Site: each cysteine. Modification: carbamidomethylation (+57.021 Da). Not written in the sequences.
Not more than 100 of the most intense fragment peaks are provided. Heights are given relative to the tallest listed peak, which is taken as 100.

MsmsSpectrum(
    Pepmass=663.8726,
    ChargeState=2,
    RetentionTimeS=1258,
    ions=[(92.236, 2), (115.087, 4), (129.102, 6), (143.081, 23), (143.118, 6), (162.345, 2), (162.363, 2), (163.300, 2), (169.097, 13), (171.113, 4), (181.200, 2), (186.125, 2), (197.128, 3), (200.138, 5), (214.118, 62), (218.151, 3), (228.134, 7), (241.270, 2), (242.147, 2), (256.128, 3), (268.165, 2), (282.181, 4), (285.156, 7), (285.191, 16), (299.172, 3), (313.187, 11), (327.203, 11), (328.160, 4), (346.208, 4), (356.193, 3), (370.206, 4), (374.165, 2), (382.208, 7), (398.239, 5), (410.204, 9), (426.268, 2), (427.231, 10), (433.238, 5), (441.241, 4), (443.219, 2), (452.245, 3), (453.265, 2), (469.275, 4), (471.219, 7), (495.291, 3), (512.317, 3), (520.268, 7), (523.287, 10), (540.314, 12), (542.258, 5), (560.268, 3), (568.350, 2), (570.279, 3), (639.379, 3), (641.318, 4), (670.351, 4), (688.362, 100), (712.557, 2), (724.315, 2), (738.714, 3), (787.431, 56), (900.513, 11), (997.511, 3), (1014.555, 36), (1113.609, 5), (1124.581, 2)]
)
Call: AAAVNIVPASSGAAK
Match confidence: confident, 99%
Theoretical neutral mass: 1325.7303 Da | Share of listed intensity explained: 84% | Protein's organism: Pseudoramibacter alactolyticus | Precursor neutral mass: 1325.731 Da | Residues whose order the peaks leave open: P8-A9, G12-A13, A14-K15
Annotated peaks: a2 at 115.087, y1-H2O at 129.102, b2 at 143.081, int(AV-CO) at 143.118, int(PA) at 169.097, int(AV) at 171.113, a3 at 186.125, int(VP) at 197.128, y2-H2O at 200.138, b3 at 214.118, y2 at 218.151, int(NI) at 228.134, int(PAS) at 256.128, int(VPA) at 268.165, int(AVN) at 285.156, a4 at 285.191, b4 at 313.187, int(VNI) at 327.203, y4 at 346.208, int(AAVN) at 356.193, int(AVNI) at 398.239, b5-NH3 at 410.204, int(VNIV) at 426.268, b5 at 427.231, y5 at 433.238, int(PASSGA) at 471.219, a6 at 512.317, y6 at 520.268, b6-NH3 at 523.287, b6 at 540.314, b7 at 639.379, y8-H2O at 670.351, y8 at 688.362, y9 at 787.431, y10 at 900.513, y11 at 1014.555

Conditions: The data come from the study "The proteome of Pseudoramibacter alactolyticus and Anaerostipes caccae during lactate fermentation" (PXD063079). The study's record names Anaerostipes caccae and Pseudoramibacter alactolyticus. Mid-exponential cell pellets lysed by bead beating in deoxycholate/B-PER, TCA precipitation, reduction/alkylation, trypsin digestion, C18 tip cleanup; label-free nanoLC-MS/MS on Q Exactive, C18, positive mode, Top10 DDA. Experimental condition: material: cells; time: mid-exponential phase. Enzyme used for proteolysis: trypsin. MS/MS on Q Exactive, fragmentation by HCD.